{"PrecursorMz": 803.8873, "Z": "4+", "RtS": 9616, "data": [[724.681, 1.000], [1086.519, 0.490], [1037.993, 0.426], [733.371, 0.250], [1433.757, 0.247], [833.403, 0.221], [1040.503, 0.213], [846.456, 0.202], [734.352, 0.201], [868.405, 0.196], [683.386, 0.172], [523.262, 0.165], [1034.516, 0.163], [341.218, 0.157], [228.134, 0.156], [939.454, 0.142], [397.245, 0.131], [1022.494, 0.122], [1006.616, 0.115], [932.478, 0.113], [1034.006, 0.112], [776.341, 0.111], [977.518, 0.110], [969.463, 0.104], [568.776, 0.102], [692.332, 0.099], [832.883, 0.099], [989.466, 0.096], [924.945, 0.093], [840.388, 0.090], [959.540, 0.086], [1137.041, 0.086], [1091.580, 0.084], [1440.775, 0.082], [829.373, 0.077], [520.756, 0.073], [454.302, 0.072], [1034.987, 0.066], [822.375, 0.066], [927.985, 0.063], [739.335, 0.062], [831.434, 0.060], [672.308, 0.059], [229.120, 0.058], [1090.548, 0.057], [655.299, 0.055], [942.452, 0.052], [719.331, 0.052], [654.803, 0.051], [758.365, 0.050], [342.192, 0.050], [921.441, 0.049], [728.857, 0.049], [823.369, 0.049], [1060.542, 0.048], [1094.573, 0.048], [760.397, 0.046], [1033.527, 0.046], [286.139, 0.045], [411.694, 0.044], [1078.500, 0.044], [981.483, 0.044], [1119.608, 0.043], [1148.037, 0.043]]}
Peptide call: YK[Carboxymethyl]ENFTVTPPEIALNEGDDRINDGQYR, 0.65
Neutral mass: 3211.520 Da
Peak annotations: 523.262 (y4); 568.776 (y9(2+)); 654.803 (y11(2+)); 776.341 (y13(2+)); 832.883 (y14(2+)); 868.405 (y15(2+)); 924.945 (y16(2+)); 989.466 (y17(2+)); 1037.993 (y18(2+)); 692.332 (y18(3+)); 1086.519 (y19(2+)); 724.681 (y19(3+)); 1137.041 (y20(2+)); 758.365 (y20(3+)); 981.483 (b17(2+)); 823.369 (b6-H2O); 228.134 (internal LN); 655.299 (y11(2+) M+1)

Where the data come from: Experimental condition: organism: Synechococcus; treatment: uninfected. Proteins were digested with trypsin. For these measurements the instrument was Q Exactive and fragmentation was done by HCD.